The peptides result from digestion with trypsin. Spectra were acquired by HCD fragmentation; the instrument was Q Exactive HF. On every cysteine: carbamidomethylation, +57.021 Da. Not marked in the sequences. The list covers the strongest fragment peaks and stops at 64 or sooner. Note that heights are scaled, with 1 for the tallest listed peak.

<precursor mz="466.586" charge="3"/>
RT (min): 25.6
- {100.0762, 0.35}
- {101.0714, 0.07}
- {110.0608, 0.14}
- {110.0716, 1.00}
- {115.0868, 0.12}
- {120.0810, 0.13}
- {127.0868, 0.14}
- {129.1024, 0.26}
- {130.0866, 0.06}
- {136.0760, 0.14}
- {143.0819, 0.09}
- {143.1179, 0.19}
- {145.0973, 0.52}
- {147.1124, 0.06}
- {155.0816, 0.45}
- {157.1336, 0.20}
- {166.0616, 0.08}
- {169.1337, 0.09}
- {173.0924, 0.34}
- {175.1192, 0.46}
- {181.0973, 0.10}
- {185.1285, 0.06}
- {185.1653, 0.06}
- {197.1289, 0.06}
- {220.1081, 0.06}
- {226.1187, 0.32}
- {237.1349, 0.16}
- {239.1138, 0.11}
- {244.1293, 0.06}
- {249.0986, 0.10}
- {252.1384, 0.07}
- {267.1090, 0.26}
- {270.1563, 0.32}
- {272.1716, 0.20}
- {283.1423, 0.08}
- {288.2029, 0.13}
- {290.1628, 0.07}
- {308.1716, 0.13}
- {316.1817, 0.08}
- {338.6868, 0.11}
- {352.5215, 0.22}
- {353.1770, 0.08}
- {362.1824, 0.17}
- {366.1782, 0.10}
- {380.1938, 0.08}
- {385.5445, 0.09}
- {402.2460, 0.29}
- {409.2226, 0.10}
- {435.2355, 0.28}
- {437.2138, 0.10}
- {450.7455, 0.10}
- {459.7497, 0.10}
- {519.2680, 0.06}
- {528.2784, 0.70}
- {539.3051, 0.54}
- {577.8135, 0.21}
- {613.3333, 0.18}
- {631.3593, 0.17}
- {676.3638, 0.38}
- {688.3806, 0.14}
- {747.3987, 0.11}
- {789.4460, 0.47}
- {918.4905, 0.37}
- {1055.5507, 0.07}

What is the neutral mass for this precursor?
Take the m/z, subtract 1.00728, multiply what remains by 3, and you get 1396.736 Da.

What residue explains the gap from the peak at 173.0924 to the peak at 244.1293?
For a gap of 71.0369, the match is alanine (A), with residue mass 71.0371.

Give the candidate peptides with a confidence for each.
ATAVHELHHNLR (99%)

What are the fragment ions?
110.0716: immonium H
528.2784: y8^2
539.3051: y4
145.0973: a2
789.4460: y6
175.1192: y1
155.0816: b2-18
676.3638: y5
918.4905: y7
173.0924: b2
226.1187: b3-18
270.1563: y4^2
402.2460: y3
267.1090: int(HE)
577.8135: y9^2
613.3333: y10^2
362.1824: int(HEL-18)
237.1349: int(VH)
308.1716: int(AVH)
288.2029: y2
338.6868: y5^2
239.1138: int(HE-28)
437.2138: int(AVHE)
366.1782: int(VHE)
409.2226: y10^3
450.7455: y7-18^2
249.0986: int(HE-18)
459.7497: y7^2
385.5445: y9^3
380.1938: int(HEL)
1055.5507: y8
519.2680: y8-18^2
244.1293: b3